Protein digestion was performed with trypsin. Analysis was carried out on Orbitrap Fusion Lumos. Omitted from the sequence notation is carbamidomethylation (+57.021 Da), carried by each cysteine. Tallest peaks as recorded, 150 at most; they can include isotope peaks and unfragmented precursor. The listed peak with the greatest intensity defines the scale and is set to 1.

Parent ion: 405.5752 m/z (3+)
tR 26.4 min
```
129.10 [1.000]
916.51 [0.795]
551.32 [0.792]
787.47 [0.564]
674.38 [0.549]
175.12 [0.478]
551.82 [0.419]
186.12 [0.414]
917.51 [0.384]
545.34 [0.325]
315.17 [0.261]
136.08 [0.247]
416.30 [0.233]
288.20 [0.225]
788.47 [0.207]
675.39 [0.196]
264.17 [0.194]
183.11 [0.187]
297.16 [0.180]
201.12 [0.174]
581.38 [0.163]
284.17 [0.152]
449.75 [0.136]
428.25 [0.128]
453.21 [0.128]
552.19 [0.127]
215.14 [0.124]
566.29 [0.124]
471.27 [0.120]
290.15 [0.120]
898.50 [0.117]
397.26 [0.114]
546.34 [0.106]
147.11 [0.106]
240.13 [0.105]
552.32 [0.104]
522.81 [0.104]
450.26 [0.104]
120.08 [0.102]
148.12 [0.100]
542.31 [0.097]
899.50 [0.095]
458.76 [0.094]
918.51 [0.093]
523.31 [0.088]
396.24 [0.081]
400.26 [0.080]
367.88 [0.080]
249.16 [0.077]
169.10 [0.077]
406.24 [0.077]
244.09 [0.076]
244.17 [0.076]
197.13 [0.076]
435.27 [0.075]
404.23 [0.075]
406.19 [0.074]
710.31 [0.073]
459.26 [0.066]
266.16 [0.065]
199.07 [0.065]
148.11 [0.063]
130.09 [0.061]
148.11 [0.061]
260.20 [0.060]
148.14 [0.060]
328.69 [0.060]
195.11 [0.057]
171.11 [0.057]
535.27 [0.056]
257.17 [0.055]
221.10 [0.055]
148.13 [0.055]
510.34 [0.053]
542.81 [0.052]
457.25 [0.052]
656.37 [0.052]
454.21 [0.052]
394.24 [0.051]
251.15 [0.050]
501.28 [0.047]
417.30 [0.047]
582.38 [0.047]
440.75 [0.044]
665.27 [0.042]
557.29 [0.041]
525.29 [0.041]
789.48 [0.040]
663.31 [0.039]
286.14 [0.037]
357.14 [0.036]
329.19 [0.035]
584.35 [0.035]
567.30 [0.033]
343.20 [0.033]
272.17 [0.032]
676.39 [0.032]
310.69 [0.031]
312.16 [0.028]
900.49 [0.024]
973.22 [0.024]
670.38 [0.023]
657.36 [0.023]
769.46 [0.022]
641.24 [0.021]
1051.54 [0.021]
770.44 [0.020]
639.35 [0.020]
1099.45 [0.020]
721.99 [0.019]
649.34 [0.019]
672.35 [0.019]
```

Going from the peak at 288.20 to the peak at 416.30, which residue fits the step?
For a gap of 128.10, the match is lysine (K), with residue mass 128.09.

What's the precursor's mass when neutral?
1213.704 Da; that is (m/z − 1.00728) times 3.

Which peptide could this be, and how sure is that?
IGKEIEEKLR [99%]

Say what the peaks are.
175.12,y1
288.20,y2
416.30,y3
545.34,y4
674.38,y5
787.47,y6
394.24,y6^2+
916.51,y7
458.76,y7^2+
522.81,y8^2+
551.32,y9^2+
367.88,y9^3+
171.11,b2
428.25,b4
670.38,b6
264.17,y4-H2O^2+
656.37,y5-H2O
657.36,y5-NH3
328.69,y5-H2O^2+
769.46,y6-H2O
770.44,y6-NH3
898.50,y7-H2O
449.75,y7-H2O^2+
542.31,y9-H2O^2+
400.26,a4
186.12,int. GK
297.16,int. GKE-H2O
315.17,int. GKE
329.19,y5-H2O^2+ M+1
417.30,y3 M+1
450.26,y7-H2O^2+ M+1
459.26,y7^2+ M+1
523.31,y8^2+ M+1
542.81,y9-H2O^2+ M+1
546.34,y4 M+1
551.82,y9^2+ M+1
552.32,y9^2+ M+2
675.39,y5 M+1
676.39,y5 M+2
788.47,y6 M+1
789.48,y6 M+2
899.50,y7-H2O M+1
900.49,y7-H2O M+2
917.51,y7 M+1
918.51,y7 M+2